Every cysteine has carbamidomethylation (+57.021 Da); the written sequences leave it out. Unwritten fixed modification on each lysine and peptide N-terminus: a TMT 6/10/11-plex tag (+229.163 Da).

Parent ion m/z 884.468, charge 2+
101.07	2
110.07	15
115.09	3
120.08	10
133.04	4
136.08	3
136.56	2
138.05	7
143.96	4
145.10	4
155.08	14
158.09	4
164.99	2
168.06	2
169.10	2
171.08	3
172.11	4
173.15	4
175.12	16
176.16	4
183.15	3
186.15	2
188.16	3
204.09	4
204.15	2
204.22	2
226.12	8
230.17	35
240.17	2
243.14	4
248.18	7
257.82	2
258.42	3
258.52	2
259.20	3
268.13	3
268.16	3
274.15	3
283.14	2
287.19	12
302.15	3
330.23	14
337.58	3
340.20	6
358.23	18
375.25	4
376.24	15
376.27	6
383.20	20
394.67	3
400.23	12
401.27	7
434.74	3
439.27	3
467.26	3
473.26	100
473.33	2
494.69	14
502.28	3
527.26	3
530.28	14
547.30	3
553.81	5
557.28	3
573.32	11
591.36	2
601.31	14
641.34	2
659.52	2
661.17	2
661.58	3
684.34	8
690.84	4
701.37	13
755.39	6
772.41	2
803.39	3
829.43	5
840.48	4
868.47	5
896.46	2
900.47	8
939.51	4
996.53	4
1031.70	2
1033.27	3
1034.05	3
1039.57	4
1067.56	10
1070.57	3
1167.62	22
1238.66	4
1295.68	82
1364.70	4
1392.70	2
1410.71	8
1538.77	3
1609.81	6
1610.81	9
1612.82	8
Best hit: GAN[+0.9840]GAPGIAGAPGFPGAR
Confidence: 0.99
PTMs: deamidation on N3; Molecular formula: C75[13C]4H123N22[15N]O23; Share of listed intensity explained: 68%; Bonds covered: 14 of 17; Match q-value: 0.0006; Source protein: Collagen alpha-1(I) chain (Col1a1, P11087); Taxon: Mus musculus; Observed mass: 1766.921 Da
Annotated peaks: 120.08 = Imm-F, 155.08 = int PG, 158.09 = y1-NH3, 169.10 = int AP, 175.12 = y1, 226.12 = int GAP, 230.17 = tag ion, 259.20 = a1, 268.16 = int PGI, 283.14 = int GAPG, 287.19 = b1, 302.15 = int PGF, 330.23 = a2, 358.23 = b2, 383.20 = y4-NH3, 400.23 = y4, 467.26 = int PGIAGA, 473.26 = b3, 502.28 = a4, 527.26 = int PGFPGA, 530.28 = b4, 547.30 = y5, 573.32 = a5, 601.31 = b5, 684.34 = y7-NH3, 701.37 = y7, 755.39 = b7, 772.41 = y8, 829.43 = y9, 840.48 = a8, 868.47 = b8, 900.47 = y10, 939.51 = b9, 996.53 = b10, 1039.57 = a11, 1067.56 = b11, 1070.57 = y12, 1167.62 = y13, 1238.66 = y14, 1295.68 = y15, 1410.71 = y16

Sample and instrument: The sample is from Mus musculus. Sample conditions: material: primary lung fibroblasts; tmt channels: control, hypoosmotic, hyperosmotic, low temperature, high temperature (duplicates) mixed in one run. The digest was prepared with trypsin. Fragmentation was carried out by HCD, with Q Exactive as the instrument.